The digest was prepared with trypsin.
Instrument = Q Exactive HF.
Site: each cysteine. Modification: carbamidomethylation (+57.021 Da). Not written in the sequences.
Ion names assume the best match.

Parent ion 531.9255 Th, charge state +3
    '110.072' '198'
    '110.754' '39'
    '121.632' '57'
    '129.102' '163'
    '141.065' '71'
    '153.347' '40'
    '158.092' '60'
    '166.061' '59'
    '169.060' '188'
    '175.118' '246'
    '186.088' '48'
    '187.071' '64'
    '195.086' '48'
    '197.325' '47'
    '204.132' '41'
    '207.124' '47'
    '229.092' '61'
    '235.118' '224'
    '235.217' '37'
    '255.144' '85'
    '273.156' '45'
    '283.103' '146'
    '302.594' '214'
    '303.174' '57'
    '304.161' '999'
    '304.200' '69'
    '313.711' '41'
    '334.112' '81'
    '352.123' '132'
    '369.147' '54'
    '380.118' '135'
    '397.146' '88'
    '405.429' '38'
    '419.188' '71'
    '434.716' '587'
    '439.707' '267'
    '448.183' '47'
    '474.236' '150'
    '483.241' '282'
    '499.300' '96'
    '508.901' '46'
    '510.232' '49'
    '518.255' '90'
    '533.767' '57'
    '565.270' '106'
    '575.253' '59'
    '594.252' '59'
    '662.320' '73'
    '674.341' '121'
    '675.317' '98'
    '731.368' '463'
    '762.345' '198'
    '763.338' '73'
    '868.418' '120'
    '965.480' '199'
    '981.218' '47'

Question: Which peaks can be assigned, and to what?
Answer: y1 +R (175.118) | y2 +E (304.161) | y3 +D (419.188) | y4 +V (518.255) | y6 +GV (674.341) | y7 +G (731.368) | y8 +H (868.418) | y8++ (434.716) | y9 +P (965.480) | y9++ (483.241) | y10++ +T (533.767) | b2 +EG (187.071) | y1-NH3 (158.092) | y9-H2O++ (474.236) | b2-H2O (169.060) | b3-H2O (283.103) | b4-H2O (397.146) | b5-H2O (510.232) | int HG (195.086) | int PH-CO (207.124) | int NN (229.092) | int PH (235.118) | imm. H (110.072)

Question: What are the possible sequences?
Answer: EGNNLTPHGGVVDER
Chance of being right: 99%

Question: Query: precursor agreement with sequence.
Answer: The theoretical m/z is 531.9254, which gives an error of +0.2 ppm.

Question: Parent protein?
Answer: Glucose-methanol-choline oxidoreductase N-terminal domain-containing protein (ASPBRDRAFT_197368, A0A1L9UG76), residues 583 to 597.

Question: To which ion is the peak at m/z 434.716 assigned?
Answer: Identity of m/z 434.716: y8++ - the last 8 residues (HGGVVDER), charge 2+.